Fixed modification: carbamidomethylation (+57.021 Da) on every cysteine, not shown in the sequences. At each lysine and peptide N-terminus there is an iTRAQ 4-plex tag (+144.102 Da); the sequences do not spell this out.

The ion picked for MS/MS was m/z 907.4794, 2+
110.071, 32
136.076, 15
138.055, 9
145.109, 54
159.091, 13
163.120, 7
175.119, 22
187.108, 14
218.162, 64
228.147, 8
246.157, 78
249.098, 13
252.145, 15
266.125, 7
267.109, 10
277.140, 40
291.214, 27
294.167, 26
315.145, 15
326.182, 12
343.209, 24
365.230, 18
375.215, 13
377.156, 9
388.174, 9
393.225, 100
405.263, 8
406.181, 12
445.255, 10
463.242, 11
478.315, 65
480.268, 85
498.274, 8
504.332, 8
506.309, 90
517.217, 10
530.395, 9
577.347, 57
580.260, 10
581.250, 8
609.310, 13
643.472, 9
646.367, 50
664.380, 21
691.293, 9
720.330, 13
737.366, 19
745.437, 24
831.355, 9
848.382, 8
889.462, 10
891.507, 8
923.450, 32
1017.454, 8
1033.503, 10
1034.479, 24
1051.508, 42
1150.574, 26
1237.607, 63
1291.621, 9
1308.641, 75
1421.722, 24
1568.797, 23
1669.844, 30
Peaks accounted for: 187.108 y2; 343.209 y3; 480.268 y4; 609.310 y5; 737.366 y6; 923.450 y7; 1051.508 y8; 1150.574 y9; 1237.607 y10; 1308.641 y11; 1421.722 y12; 1568.797 y13; 246.157 b1; 393.225 b2; 506.309 b3; 577.347 b4; 664.380 b5; 891.507 b7; 326.182 y3-NH3; 463.242 y4-NH3; 1033.503 y8-H2O; 1034.479 y8-NH3; 1291.621 y11-NH3; 375.215 b2-H2O; 646.367 b5-H2O; 745.437 b6-H2O; 218.162 a1; 365.230 a2; 478.315 a3; 249.098 internal EH-H2O; 267.109 internal EH; 294.167 internal HR; 315.145 internal QW; 581.250 internal WQEH; 110.071 immonium H; 159.091 immonium W; 145.109 tag ion
Best match: TFLASVQWQEHRPA
Probability correct: 99%
Chemical formula: C80[13C]3H124N23[15N]O22 | Theoretical neutral mass: 1812.9393 Da | Share of listed intensity explained: 79% | Bonds covered: 12 of 13 | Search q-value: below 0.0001 | From protein: Lysosomal alpha-mannosidase (Man2b1, O09159) | Protein positions: 1000-1013 | Neutral mass: 1812.944 Da | Order taken from the database: P13-A14

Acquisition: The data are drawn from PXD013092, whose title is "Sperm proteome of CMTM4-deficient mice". The origin of the sample is Mus musculus. The sample: material: sperm; itraq mix: Cmtm4 knockout and wild type. Digest: trypsin. MS/MS acquired on Q Exactive.